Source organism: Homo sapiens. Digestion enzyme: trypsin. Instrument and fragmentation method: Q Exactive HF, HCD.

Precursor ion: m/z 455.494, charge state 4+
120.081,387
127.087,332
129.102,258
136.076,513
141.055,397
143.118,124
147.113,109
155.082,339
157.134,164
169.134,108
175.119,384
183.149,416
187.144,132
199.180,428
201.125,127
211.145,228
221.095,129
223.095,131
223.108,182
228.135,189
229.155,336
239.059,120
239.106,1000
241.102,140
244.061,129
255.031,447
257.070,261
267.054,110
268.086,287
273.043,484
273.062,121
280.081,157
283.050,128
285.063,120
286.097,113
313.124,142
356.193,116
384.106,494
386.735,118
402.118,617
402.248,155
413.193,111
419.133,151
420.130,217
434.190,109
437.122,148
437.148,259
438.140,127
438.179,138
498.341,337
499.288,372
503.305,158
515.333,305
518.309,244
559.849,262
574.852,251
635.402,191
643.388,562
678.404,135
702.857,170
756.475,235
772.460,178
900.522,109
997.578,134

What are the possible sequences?
STIIYEDPQHHPLLR (confidence 98%)

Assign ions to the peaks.
ion	m/z
y1 +R	175.119
y4 +PLL	498.341
y5 +H	635.402
y6 +H	772.460
y6 2+	386.735
y7 +Q	900.522
y8 +P	997.578
y8 2+	499.288
y11 2+ +YED	702.857
Y immonium	136.076

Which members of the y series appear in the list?
y1, y4, y5, y6, y7, y8 and y11.